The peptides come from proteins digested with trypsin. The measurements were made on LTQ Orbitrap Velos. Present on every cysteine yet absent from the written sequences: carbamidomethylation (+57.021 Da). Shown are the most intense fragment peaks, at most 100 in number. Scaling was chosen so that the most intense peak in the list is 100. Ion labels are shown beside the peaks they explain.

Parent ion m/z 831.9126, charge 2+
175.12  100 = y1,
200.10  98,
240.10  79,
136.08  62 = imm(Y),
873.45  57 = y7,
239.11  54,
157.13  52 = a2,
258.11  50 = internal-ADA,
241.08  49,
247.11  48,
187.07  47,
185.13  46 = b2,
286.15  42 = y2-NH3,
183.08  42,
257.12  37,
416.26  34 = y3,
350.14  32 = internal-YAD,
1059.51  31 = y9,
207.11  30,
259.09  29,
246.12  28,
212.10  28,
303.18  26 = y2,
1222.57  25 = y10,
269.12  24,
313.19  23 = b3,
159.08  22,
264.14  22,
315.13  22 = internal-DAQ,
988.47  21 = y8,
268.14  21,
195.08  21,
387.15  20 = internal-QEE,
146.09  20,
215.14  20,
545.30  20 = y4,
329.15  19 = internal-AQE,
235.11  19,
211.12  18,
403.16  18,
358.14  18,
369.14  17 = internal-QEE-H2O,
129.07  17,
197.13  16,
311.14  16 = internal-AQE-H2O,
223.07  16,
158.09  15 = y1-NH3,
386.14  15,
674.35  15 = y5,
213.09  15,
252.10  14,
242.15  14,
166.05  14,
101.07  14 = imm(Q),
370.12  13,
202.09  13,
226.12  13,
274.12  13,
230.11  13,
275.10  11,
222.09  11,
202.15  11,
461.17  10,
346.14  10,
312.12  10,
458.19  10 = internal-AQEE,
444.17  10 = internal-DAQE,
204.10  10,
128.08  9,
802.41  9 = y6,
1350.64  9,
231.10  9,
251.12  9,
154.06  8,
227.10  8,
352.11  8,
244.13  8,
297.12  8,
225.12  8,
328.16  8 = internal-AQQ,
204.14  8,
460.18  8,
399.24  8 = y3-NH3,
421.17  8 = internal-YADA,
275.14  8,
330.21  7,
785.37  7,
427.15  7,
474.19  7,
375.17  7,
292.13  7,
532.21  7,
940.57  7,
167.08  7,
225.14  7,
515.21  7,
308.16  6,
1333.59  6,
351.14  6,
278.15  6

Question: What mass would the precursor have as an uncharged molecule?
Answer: Using (m/z − 1.00728) × 2, the mass is 1661.811 Da.

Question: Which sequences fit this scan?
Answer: LAQQYADAQEEIQR
Assignment confidence: 0.99

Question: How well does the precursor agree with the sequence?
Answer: That is an error of +5.9 ppm, since the calculated m/z is 831.9077.

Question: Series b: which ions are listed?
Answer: b2 and b3.